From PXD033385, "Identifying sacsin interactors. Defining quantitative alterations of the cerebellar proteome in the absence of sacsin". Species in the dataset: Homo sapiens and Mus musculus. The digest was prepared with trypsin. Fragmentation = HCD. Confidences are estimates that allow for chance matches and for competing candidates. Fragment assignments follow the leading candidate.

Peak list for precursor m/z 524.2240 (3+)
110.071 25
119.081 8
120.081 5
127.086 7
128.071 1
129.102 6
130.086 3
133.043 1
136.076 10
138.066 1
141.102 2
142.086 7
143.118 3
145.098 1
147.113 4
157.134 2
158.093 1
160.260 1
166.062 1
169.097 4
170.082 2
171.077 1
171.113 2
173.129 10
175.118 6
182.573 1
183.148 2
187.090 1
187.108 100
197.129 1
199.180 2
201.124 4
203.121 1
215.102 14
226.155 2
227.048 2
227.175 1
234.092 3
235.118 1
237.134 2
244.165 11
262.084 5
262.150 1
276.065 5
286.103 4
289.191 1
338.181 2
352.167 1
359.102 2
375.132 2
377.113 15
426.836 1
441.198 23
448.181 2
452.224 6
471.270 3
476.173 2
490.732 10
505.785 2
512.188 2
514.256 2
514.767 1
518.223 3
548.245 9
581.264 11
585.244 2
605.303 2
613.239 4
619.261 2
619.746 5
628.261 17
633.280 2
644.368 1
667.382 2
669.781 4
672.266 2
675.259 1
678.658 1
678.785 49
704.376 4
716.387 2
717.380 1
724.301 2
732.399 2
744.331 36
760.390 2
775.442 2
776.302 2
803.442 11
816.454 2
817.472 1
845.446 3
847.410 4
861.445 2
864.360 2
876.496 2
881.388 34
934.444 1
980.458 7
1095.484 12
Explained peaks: y1 +R 175.118, y2 +Y 338.181, y3 +N 452.224, y4 +E 581.264, y5 +Y 744.331, y6 +H 881.388, y6^2+ 441.198, y7 +V 980.458, y7^2+ 490.732, y8 +D 1095.484, y8^2+ 548.245, y9^2+ +C[+57.0215] 628.261, y10^2+ +T 678.785, b2 +DV 215.102, y1-NH3 158.093, y6-NH3 864.360, y9-H2O^2+ 619.261, y9-NH3^2+ 619.746, y10-H2O^2+ 669.781, b6-H2O 672.266, a2 187.108, parent-H2O^3+ 518.223, int VT-CO 173.129, int VT 201.124, int TC[+57.0215]-CO 234.092, int VH 237.134, int TC[+57.0215] 262.084, int C[+57.0215]D 276.065, int TC[+57.0215]D-H2O 359.102, int C[+57.0215]DV 375.132, int TC[+57.0215]D 377.113, int C[+57.0215]DVH 512.188, H immonium 110.071, C(cam) immonium 133.043, Y immonium 136.076
Putative IDs:
* DVTC[+57.0215]DVHYENYR (confidence 99%)
Theoretical neutral mass: 1569.6518 Da; Mass error: -1.0 ppm; Explained intensity: 72%; Backbone bonds with an ion: 10 of 11; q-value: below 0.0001; Measured neutral mass: 1569.650 Da; Residues the ladder does not order: D1-V2